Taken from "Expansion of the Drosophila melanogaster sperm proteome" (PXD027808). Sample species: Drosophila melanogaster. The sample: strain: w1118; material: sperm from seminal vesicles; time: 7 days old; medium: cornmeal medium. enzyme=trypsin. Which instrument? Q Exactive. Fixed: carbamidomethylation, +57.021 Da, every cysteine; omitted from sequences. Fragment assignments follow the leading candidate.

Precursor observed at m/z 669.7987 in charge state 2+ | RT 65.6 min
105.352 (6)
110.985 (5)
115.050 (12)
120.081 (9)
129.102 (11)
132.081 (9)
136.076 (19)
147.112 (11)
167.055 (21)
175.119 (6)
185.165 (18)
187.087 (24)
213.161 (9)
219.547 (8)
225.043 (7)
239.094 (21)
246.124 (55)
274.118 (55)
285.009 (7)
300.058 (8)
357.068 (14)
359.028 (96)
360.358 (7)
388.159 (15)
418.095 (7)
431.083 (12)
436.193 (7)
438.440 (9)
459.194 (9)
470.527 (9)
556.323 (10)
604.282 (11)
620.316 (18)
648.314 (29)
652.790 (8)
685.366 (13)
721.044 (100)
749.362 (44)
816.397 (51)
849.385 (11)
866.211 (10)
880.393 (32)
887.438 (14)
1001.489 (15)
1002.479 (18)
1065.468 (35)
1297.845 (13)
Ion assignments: 175.119 = y1 +R | 436.193 = y3 +M(ox)N | 620.316 = y5 +AL | 749.362 = y6 +E | 880.393 = y7 +M | 1065.468 = y9 +NA | 274.118 = b2 +SW | 388.159 = b3 +N | 459.194 = b4 +A | 816.397 = y7-CH4SO | 887.438 = y8-CH4SO | 246.124 = a2
Peptide matches:
1. SWNAMEALM(ox)NR - 99%
Formula: C55H87N17O18S2 | Explained intensity: 36% | Neutral mass: 1337.583 Da | Order taken from the database: S1-W2, A7-L8, M9-N10